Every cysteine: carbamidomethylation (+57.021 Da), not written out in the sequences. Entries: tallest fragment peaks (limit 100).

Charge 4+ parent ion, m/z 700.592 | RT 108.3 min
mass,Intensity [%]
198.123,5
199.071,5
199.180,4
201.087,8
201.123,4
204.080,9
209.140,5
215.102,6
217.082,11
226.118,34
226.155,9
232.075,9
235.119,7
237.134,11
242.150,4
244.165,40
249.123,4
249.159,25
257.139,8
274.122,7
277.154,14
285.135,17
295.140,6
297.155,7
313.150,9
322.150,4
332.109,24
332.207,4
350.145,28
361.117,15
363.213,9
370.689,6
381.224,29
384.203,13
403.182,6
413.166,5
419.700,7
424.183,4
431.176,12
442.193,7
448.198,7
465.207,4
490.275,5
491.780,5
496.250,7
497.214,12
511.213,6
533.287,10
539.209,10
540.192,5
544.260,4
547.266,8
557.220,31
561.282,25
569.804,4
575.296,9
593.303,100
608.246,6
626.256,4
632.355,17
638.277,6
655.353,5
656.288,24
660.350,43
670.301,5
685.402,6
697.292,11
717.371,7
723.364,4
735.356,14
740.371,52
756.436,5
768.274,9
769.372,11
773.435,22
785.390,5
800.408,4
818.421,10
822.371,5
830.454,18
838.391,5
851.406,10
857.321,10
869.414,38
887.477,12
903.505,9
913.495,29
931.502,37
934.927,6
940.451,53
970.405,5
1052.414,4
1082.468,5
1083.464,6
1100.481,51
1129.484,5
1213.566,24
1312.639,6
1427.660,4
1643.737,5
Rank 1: LYFHVLGTPQSEDVLCAEFPDHPK
Chance of being right: 99%
Alternatives: n/a
Modifications: only the fixed ones
Elemental formula: C128H187N31O38S
Calculated monoisotopic mass: 2798.3374 Da
Explained intensity: 83%
Bonds covered: 18 of 23
Protein match: Prolyl endopeptidase (prep, A0A8C4HGG4)
Stretches of unproven order: L1-Y2, F3-H4, P9-Q10, S11-E12, P23-K24
Assigned peaks: 198.123: int PQ-CO; 199.071: int SE-H2O; 201.087: int AE; 204.080: int CA-CO; 209.140: int HV-CO; 215.102: int DV; 217.082: int SE; 226.118: int PQ; 226.155: y2-H2O; 232.075: int CA; 235.119: int HP; 237.134: int HV; 244.165: y2; 249.159: a2; 257.139: int FH-CO; 274.122: int LC; 277.154: b2; 285.135: int FH; 295.140: int PQS-H2O; 297.155: y5^2; 313.150: int PQS; 332.109: int SED; 350.145: int PDH; 361.117: int CAE; 363.213: y3-H2O; 370.689: y6^2; 381.224: y3; 384.203: int FHV; 431.176: int SEDV; 442.193: int PQSE; 448.198: int YFH; 496.250: y4; 497.214: int FPDH; 533.287: a4; 547.266: int YFHV; 557.220: int PQSED; 561.282: b4; 569.804: b10-H2O^2; 575.296: y5-H2O; 593.303: y5; 632.355: a5; 656.288: int PQSEDV; 660.350: b5; 735.356: b13-H2O^2; 740.371: y6; 773.435: b6; 822.371: y14^2; 830.454: b7; 851.406: y7-H2O; 869.414: y7; 903.505: a8; 913.495: b8-H2O; 931.502: b8; 934.927: y16^2; 940.451: y8; 1082.468: y9-H2O; 1083.464: y9-NH3; 1100.481: y9; 1213.566: y10; 1312.639: y11; 1427.660: y12; 1643.737: y14

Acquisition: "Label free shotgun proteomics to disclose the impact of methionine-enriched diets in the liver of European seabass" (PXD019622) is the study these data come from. In terms of species, the sample is from Dicentrarchus labrax. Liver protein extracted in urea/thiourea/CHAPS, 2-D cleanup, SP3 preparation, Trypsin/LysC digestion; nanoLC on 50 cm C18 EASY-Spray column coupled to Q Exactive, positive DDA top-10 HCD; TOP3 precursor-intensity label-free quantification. Conditions of this sample: material: liver; time: 85 days of feeding. Proteins were digested with trypsin. MS/MS acquired on Q Exactive.